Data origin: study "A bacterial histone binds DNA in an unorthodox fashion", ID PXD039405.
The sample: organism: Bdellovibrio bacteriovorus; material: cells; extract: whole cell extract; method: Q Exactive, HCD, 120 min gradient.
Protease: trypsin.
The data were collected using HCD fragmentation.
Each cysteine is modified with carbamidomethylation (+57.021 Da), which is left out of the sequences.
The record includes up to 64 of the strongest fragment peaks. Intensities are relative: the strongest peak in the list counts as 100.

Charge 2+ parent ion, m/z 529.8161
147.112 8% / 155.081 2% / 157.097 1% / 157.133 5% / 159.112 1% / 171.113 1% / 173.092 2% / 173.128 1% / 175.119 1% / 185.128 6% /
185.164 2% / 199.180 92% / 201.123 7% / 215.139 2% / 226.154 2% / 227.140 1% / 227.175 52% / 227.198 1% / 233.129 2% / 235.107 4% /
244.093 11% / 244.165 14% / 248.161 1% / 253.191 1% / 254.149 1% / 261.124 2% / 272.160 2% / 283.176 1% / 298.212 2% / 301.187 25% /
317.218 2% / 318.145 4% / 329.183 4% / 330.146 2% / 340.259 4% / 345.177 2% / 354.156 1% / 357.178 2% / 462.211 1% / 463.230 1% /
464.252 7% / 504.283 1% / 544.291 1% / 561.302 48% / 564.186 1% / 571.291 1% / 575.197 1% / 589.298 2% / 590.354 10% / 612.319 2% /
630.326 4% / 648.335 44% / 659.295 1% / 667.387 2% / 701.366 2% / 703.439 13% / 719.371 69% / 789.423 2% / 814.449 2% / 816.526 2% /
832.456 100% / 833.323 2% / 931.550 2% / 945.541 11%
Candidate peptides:
1. LLLASPYGPK (confident, 99%)
Chemical formula: C51H83N11O13
Calculated monoisotopic mass: 1057.6172 Da
Precursor mass error: +0.4 ppm
Bonds covered: 9 of 9
Measured neutral mass: 1057.618 Da
Labelled peaks:
y1 147.11
int(GP) 155.08
int(LA-28) 157.13
int(LA) 185.13
a2 199.18
y2-18 226.15
y2-17 227.14
b2 227.18
int(PY-28) 233.13
y2 244.17
int(LAS-18) 254.15
int(PY) 261.12
int(LAS) 272.16
y3-18 283.18
int(LLA) 298.21
y3 301.19
int(PYG) 318.15
b3 340.26
y4 464.25
y5 561.30
y6-18 630.33
y6 648.34
y7-18 701.37
y7 719.37
y8-18 814.45
y8 832.46
y9 945.54